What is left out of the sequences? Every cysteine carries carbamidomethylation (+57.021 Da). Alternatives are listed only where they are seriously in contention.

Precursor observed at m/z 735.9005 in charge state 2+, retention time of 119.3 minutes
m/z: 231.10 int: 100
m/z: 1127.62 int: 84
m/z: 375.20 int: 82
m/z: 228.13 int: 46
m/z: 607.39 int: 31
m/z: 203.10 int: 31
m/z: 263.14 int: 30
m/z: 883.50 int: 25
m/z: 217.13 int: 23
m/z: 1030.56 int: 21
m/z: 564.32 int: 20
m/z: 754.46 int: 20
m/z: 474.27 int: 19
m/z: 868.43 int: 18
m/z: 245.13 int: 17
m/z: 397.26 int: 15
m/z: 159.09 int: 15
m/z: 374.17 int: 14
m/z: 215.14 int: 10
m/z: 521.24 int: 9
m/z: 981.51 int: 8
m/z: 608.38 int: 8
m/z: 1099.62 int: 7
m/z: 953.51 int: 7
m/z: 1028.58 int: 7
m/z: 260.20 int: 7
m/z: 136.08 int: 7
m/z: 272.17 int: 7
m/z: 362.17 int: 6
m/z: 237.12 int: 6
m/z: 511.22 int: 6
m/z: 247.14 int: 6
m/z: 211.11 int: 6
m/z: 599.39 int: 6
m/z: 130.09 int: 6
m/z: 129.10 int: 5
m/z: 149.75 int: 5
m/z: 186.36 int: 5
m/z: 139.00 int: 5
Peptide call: TEIPFEFPLHLK
Conf.: high
PTMs: none; Chemical formula: C72H107N15O18; Calculated mass: 1469.7919 Da; Precursor mass error: -3.7 ppm; Share of listed intensity explained: 57%; Bond coverage: 8 of 11; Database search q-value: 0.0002; From protein: Vacuolar protein sorting-associated protein 26C (VPS26C, O14972); Residues: 89-100; Protein's organism: Homo sapiens; Order not shown by the fragments: T1-E2, P8-L9, L11-K12
Explained peaks: 129.10 is y1-H2O+; 130.09 is y1-NH3+; 203.10 is a2+; 217.13 is int PF-CO; 231.10 is b2+; 245.13 is int PF; 260.20 is y2+; 374.17 is int PFE; 397.26 is y3+; 521.24 is int PFEF; 564.32 is y9++; 607.39 is y5+; 754.46 is y6+; 883.50 is y7+; 1030.56 is y8+; 1127.62 is y9+

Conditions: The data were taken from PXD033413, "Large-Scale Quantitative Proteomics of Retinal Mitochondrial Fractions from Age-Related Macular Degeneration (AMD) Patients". Sample from Homo sapiens. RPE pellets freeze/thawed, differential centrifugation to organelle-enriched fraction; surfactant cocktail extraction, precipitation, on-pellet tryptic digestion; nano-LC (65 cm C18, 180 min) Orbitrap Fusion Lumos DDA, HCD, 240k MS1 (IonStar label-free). Recorded for this sample: material: retinal pigment epithelium, organelle-enriched fraction; clinical group: no AMD (Minnesota Grading System stage 1). The protease used was trypsin. The mass spectrometer used for acquisition was Orbitrap Fusion Lumos.